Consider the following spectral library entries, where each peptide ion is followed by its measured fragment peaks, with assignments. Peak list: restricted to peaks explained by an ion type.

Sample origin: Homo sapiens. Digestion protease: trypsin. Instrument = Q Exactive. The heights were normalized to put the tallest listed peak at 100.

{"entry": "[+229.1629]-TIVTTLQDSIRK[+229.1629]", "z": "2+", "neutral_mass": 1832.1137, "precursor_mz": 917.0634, "peak_list": [[230.1703, 100.0, "cleaved tag"], [303.2220, 16.3, "a1"], [331.2175, 48.4, "b1"], [376.2759, 37.5, "y1"], [416.3074, 11.1, "a2"], [426.2921, 3.6, "b2-H2O"], [444.3018, 36.6, "b2"], [532.3773, 2.9, "y2"], [543.3710, 27.2, "b3"], [626.4094, 3.2, "b4-H2O"], [644.4199, 10.0, "b4"], [695.4297, 2.5, "y10^2"], [715.4634, 8.9, "y4-NH3"], [729.4386, 2.5, "b11^2"], [732.4917, 44.6, "y4"], [745.4717, 7.5, "b5"], [840.5333, 2.5, "b6-H2O"], [858.5568, 4.7, "b6"], [908.0645, 10.1, "parent-H2O^2"], [975.5738, 9.6, "y6"], [986.6111, 2.7, "b7"], [1088.6780, 4.2, "y7"], [1101.6311, 15.0, "b8"], [1189.7178, 8.9, "y8"], [1273.7269, 3.6, "y9-NH3"], [1290.7573, 24.3, "y9"], [1389.8329, 18.4, "y10"], [1502.9114, 11.5, "y11"]]}
Chance of being right: 0.99

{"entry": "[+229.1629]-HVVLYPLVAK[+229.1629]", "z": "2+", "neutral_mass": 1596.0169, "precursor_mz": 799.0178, "peak_list": [[110.0717, 29.6, "imm H"], [211.1445, 3.9, "internal PL"], [230.1703, 100.0, "cleaved tag"], [339.2334, 12.4, "a1"], [367.2297, 54.2, "b1"], [376.2756, 31.1, "y1"], [438.3036, 5.0, "a2"], [447.3122, 25.8, "y2"], [466.2980, 41.4, "b2"], [537.3754, 3.8, "a3"], [546.3809, 15.5, "y3"], [565.3669, 40.1, "b3"], [678.4508, 24.9, "b4"], [756.5176, 43.0, "y5"], [841.5104, 5.9, "b5"], [919.5801, 6.6, "y6"]]}
Chance of being right: 0.99

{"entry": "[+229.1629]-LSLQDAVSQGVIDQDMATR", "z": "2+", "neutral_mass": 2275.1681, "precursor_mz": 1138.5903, "peak_list": [[175.1190, 30.3, "y1"], [216.0978, 2.7, "internal SQ"], [230.1701, 100.0, "cleaved tag"], [244.0929, 7.6, "internal QD"], [259.1397, 12.0, "y2-NH3"], [273.1202, 2.3, "internal SQG"], [276.1673, 2.6, "y2"], [315.2590, 37.5, "a1"], [328.1872, 2.0, "internal VID"], [330.1789, 2.5, "y3-NH3"], [343.2550, 43.9, "b1"], [347.2044, 7.8, "y3"], [359.1187, 8.3, "internal DQD"], [402.2920, 7.8, "a2"], [412.2770, 4.0, "b2-H2O"], [430.2863, 58.1, "b2"], [478.2440, 58.6, "y4"], [515.3745, 14.0, "a3"], [525.3609, 3.8, "b3-H2O"], [543.3701, 22.0, "b3"], [593.2712, 4.2, "y5"], [643.4377, 3.6, "a4"], [671.4294, 19.8, "b4"], [703.3152, 3.6, "y6-H2O"], [704.3044, 8.9, "y6-NH3"], [721.3295, 47.1, "y6"], [786.4551, 60.5, "b5"], [819.3369, 2.5, "y7-NH3"], [829.5000, 2.2, "a6"], [836.3634, 6.7, "y7"], [857.4897, 25.8, "b6"], [949.4439, 3.6, "y8"], [956.5737, 13.6, "b7"], [1043.5986, 3.4, "b8"], [1105.5299, 4.0, "y10"], [1228.6786, 11.0, "b10"], [1320.6202, 8.9, "y12"], [1327.7311, 2.7, "b11"], [1490.7167, 9.8, "y14"]]}
Chance of being right: 0.99

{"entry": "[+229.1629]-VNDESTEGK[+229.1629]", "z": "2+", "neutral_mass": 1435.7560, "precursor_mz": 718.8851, "peak_list": [[102.0550, 1.3, "imm E"], [230.0774, 2.3, "internal ND"], [230.1702, 100.0, "cleaved tag"], [301.2436, 22.8, "a1"], [329.2388, 18.5, "b1"], [359.1192, 2.1, "internal NDE"], [376.2757, 11.9, "y1"], [415.2855, 3.1, "a2"], [433.2971, 27.3, "y2"], [443.2817, 8.9, "b2"], [544.3304, 2.2, "y3-H2O"], [558.3085, 38.8, "b3"], [562.3395, 10.8, "y3"], [659.3553, 7.4, "a4"], [663.3856, 7.6, "y4"], [687.3503, 15.1, "b4"], [732.4062, 1.3, "y5-H2O"], [746.3872, 4.4, "a5"], [750.4186, 16.2, "y5"], [774.3823, 10.1, "b5"], [847.4334, 4.0, "a6"], [857.4194, 4.1, "b6-H2O"], [861.4506, 3.9, "y6-H2O"], [875.4307, 6.1, "b6"], [879.4612, 14.1, "y6"], [976.4776, 6.6, "y7-H2O"], [986.4636, 1.7, "b7-H2O"], [994.4868, 6.1, "y7"], [1004.4718, 12.6, "b7"], [1061.4949, 4.2, "b8"], [1090.5116, 1.5, "y8-H2O"], [1091.5022, 3.5, "y8-NH3"], [1108.5309, 15.9, "y8"]]}
Chance of being right: 0.99

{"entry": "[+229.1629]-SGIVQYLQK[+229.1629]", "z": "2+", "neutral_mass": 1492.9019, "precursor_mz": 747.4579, "peak_list": [[101.0709, 4.4, "imm Q"], [136.0755, 4.9, "imm Y"], [228.1339, 7.4, "internal VQ"], [230.1700, 100.0, "cleaved tag"], [264.1334, 3.4, "internal QY-CO"], [289.2071, 8.7, "a1"], [292.1290, 3.7, "internal QY"], [317.2016, 17.2, "b1"], [346.2278, 4.5, "a2"], [356.2136, 3.1, "b2-H2O"], [374.2232, 41.0, "b2"], [376.2752, 21.8, "y1"], [391.1959, 1.5, "internal VQY"], [405.2122, 2.5, "internal QYL"], [459.3126, 36.1, "a3"], [486.3223, 4.1, "y2-H2O"], [487.3073, 40.7, "b3"], [504.3337, 13.9, "y2"], [558.3803, 6.9, "a4"], [586.3756, 21.4, "b4"], [617.4175, 8.9, "y3"], [686.4399, 7.4, "a5"], [714.4341, 26.3, "b5"], [780.4810, 7.9, "y4"], [849.5010, 4.7, "a6"], [860.4730, 1.9, "b6-NH3"], [877.4966, 9.9, "b6"], [891.5128, 2.7, "y5-NH3"], [908.5449, 4.1, "y5"], [990.5818, 2.8, "b7"], [1007.6037, 3.1, "y6"]]}
Chance of being right: 0.99

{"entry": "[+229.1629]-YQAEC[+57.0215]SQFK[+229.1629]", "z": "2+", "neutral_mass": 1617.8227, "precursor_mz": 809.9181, "peak_list": [[230.1700, 100.0, "cleaved tag"], [365.2411, 14.1, "a1"], [376.2756, 25.5, "y1"], [393.2320, 22.9, "b1"], [493.2966, 9.1, "a2"], [521.2921, 26.0, "b2"], [523.3425, 15.1, "y2"], [564.3361, 3.0, "a3"], [592.3317, 7.0, "b3"], [651.4027, 2.5, "y3"], [693.3809, 3.1, "a4"], [721.3761, 13.2, "b4"], [738.4349, 3.0, "y4"], [801.4071, 2.7, "parent-NH3^2"], [853.4075, 2.6, "a5"], [881.4109, 2.4, "b5"], [898.4705, 4.0, "y5"], [1027.4988, 3.0, "y6"], [1096.4810, 7.0, "b7"], [1098.5317, 3.5, "y7"], [1209.5923, 3.1, "y8-NH3"]]}
Chance of being right: 0.99